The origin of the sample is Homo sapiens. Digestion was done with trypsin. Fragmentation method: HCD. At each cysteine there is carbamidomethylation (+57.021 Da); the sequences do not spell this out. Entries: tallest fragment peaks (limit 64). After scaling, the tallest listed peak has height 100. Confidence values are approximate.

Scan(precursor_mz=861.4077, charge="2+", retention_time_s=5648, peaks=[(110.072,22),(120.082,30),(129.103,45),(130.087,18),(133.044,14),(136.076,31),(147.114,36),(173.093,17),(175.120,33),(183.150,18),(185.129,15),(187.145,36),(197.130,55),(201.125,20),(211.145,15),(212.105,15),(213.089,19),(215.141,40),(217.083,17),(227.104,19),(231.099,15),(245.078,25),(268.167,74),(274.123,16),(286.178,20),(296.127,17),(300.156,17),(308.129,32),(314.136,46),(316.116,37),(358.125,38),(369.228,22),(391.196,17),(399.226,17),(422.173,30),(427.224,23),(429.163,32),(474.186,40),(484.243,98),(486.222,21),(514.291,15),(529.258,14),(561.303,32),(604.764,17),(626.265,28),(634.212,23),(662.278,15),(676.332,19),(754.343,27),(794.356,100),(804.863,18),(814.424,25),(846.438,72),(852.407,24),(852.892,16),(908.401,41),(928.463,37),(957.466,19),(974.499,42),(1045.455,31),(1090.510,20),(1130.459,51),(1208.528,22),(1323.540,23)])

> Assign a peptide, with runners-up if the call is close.
* LTALDYHNPAGFN(deam)CK [0.98]

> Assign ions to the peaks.
110.072 immonium H, 120.082 immonium F, 129.103 y1-H2O+, 130.087 y1-NH3+, 133.044 immonium C(cam), 136.076 immonium Y, 147.114 y1+, 173.093 int(TA), 185.129 int(AL), 187.145 a2+, 197.130 b2-H2O+, 212.105 int(NP), 215.141 b2+, 268.167 b3-H2O+, 286.178 b3+, 300.156 int(ALD), 422.173 y3+, 514.291 b5+, 604.764 y10++, 626.265 y5+, 662.278 y11++, 754.343 y13++, 794.356 y7+, 804.863 y14++, 814.424 b7+, 852.407 p-H2O++, 852.892 p-NH3++, 908.401 y8+, 928.463 b8+, 1045.455 y9+, 1208.528 y10+, 1323.540 y11+

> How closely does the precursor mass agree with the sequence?
Calculated m/z 861.4012 implies an error of +7.5 ppm.

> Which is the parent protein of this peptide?
RNA transcription, translation and transport factor protein (RTRAF, Q9Y224), residues 6 to 20.

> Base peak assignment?
You are looking at y7+ at m/z 794.356, which corresponds to the last 7 residues (PAGFNCK), charge 1+.